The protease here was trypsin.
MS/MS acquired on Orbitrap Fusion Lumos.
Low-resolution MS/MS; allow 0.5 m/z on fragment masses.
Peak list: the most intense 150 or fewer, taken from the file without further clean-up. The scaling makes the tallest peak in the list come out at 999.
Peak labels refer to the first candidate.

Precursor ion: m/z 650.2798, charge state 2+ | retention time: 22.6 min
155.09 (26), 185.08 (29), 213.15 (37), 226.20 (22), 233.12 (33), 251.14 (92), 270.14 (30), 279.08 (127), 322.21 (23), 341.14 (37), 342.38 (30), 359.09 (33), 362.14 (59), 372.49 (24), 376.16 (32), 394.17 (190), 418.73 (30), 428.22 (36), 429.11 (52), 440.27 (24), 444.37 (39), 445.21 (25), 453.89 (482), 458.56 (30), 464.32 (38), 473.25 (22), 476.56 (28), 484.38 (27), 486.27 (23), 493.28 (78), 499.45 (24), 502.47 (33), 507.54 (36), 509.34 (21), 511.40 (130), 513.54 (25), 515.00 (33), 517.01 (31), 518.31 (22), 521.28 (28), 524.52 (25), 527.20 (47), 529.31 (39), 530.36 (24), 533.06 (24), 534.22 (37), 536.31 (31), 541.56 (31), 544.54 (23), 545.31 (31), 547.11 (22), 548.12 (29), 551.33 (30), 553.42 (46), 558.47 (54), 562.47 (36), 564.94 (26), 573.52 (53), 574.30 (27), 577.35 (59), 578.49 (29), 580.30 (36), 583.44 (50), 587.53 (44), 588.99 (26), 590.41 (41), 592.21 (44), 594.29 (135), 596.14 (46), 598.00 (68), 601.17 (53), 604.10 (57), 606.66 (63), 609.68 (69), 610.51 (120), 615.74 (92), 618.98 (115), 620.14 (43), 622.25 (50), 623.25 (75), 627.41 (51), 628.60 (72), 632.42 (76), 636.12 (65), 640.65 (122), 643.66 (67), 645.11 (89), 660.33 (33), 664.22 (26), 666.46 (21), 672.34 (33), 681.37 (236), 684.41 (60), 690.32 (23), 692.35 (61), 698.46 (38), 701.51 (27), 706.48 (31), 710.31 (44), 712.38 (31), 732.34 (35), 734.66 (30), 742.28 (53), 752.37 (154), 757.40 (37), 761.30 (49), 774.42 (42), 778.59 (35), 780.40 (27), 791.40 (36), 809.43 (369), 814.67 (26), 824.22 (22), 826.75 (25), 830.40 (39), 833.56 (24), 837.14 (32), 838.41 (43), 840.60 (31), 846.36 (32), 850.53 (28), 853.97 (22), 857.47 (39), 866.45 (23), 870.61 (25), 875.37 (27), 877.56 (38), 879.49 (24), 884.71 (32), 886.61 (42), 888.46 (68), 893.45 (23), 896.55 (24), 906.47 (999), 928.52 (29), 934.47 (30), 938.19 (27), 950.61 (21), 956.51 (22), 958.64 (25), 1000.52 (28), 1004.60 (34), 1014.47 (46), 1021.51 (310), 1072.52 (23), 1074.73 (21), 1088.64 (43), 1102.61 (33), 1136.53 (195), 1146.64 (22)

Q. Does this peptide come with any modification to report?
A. No.

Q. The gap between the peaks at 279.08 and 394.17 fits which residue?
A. A gap of 115.09 fits aspartate (D), residue mass 115.03.

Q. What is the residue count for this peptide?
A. Residue count: 12.

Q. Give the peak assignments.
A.
- 251.14: a2
- 279.08: b2
- 362.14: y3
- 376.16: b3-H2O
- 394.17: b3
- 453.89: y9^2+
- 473.25: b4-H2O
- 493.28: y4
- 511.40: y10^2+
- 594.29: y5
- 681.37: y6
- 752.37: y7
- 791.40: y8-H2O
- 809.43: y8
- 888.46: y9-H2O
- 906.47: y9
- 1021.51: y10
- 1136.53: y11

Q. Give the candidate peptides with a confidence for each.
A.
* YDDPGASTMSQK, almost certain, 99%

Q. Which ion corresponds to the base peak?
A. It is y9 at m/z 906.47: the last 9 residues (PGASTMSQK), charge 1+.